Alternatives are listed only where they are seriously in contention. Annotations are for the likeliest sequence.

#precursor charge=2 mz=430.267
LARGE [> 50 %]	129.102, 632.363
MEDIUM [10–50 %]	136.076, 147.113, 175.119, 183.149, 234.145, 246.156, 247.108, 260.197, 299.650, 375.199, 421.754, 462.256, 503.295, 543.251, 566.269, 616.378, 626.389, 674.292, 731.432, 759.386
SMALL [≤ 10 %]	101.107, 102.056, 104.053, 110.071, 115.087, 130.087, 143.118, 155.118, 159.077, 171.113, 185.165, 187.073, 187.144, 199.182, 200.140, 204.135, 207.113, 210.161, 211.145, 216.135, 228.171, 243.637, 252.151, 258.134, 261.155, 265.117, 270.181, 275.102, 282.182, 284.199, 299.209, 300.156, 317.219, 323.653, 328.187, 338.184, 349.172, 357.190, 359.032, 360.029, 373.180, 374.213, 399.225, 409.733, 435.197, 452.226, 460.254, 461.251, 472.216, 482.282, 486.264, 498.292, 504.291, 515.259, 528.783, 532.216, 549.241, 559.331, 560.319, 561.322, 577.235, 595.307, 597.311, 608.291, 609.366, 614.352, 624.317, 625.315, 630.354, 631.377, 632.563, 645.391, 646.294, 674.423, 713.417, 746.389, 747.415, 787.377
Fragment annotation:
* 147.113 = y1 +K
* 234.145 = y2 +S
* 349.172 = y3 +D
* 462.256 = y4 +L
* 561.322 = y5 +V
* 632.363 = y6 +A
* 731.432 = y7 +V
* 228.171 = b2 +KV
* 299.209 = b3 +A
* 626.389 = b6 +VLD
* 713.417 = b7 +S
* 129.102 = y1-H2O
* 130.087 = y1-NH3
* 216.135 = y2-H2O
* 614.352 = y6-H2O
* 210.161 = b2-H2O
* 211.145 = b2-NH3
* 282.182 = b3-NH3
* 609.366 = b6-NH3
* 101.107 = a1
* 421.754 = parent-NH3 2+
* 270.181 = internal-VAV
* 284.199 = internal-AVL
* 328.187 = internal-VLD
* 399.225 = internal-AVLD
Hits:
- KVAVLDSK, confident
PTMs: none
Chemical formula: C38H70N10O12
Monoisotopic mass: 858.5175 Da
Cleavages seen: 7 of 7
Looks chimeric with: AERDAMLKEAR [z=3] - y1 175.119, y2 246.156, b3 357.190, y3 375.199, b4 472.216, y4 503.295, b5 543.251, y5 616.378, b6 674.292, y6 747.415, b7 787.377

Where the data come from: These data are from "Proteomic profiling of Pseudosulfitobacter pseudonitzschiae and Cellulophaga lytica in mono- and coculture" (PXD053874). Species listed for the study: Cellulophaga lytica and Pseudosulfitobacter pseudonitzschiae. The sample: material: cells from agar colonies; medium: RMAR agar (1.2% agar). Proteolysis was carried out with trypsin. MS/MS on Orbitrap Exploris 480, fragmentation by HCD.